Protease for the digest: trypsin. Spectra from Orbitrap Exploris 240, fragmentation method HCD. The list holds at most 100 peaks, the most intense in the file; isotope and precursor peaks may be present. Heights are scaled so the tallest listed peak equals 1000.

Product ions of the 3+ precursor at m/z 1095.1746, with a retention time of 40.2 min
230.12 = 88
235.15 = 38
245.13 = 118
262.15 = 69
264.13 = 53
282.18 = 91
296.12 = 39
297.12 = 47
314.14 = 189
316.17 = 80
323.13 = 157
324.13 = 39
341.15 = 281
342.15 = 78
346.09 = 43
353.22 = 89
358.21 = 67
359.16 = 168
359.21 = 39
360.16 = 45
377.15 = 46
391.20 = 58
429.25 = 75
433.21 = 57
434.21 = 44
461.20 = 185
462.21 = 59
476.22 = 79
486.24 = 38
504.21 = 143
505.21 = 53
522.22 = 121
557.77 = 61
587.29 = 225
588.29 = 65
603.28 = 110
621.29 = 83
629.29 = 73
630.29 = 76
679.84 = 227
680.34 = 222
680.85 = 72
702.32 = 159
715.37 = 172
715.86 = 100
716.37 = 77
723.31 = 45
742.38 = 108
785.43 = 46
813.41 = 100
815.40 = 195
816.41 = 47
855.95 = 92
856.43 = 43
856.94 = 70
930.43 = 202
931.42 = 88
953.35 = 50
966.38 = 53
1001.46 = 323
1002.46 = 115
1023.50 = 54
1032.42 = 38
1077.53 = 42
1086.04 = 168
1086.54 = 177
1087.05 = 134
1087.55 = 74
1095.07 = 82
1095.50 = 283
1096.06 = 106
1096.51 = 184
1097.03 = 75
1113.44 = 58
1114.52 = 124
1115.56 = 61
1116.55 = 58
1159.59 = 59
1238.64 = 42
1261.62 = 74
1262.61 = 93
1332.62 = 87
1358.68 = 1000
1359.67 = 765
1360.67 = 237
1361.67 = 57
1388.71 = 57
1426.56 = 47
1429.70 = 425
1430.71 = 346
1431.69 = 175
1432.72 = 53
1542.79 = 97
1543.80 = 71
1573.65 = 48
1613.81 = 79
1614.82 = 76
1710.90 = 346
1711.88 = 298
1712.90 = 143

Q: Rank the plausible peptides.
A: ETQYVDDDFPTDFPAIAPFLADIDTSHSR [0.99]

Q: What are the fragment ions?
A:
- 230.12: int. TQ
- 245.13: y(2)-NH3+
- 262.15: y(2)+
- 282.18: int. PAI
- 296.12: int. PTD-H2O
- 314.14: int. PTD
- 316.17: int. FPA
- 341.15: b(3)-H2O+
- 342.15: b(3)-H2O+ isotope
- 346.09: int. DDD
- 353.22: int. PAIA
- 358.21: int. PFL
- 359.16: b(3)+
- 360.16: b(3)+ isotope
- 391.20: int. QYV
- 429.25: int. FPAI
- 461.20: int. DFPT
- 462.21: int. DFPT isotope
- 486.24: y(4)+
- 504.21: b(4)-H2O+
- 505.21: b(4)-H2O+ isotope
- 522.22: b(4)+
- 557.77: y(10)++
- 587.29: y(5)+
- 588.29: y(5)+ isotope
- 603.28: b(5)-H2O+
- 621.29: b(5)+
- 629.29: int. PTDFPA
- 679.84: y(12)++
- 702.32: y(6)+
- 715.37: y(13)++
- 815.40: y(7)+
- 855.95: y(16)++
- 930.43: y(8)+
- 931.42: y(8)+ isotope
- 966.38: b(8)+
- 1001.46: y(9)+
- 1002.46: y(9)+ isotope
- 1077.53: y(20)-NH3++
- 1086.04: y(20)++
- 1086.54: y(20)++ isotope
- 1113.44: b(9)+
- 1159.59: y(21)++
- 1261.62: y(11)+
- 1358.68: y(12)+
- 1359.67: y(12)+ isotope
- 1360.67: y(12)+ 2nd isotope
- 1361.67: y(12)+ 3rd isotope
- 1426.56: b(12)+
- 1429.70: y(13)+
- 1430.71: y(13)+ isotope
- 1542.79: y(14)+
- 1543.80: y(14)+ isotope
- 1573.65: b(13)+
- 1613.81: y(15)+
- 1614.82: y(15)+ isotope
- 1710.90: y(16)+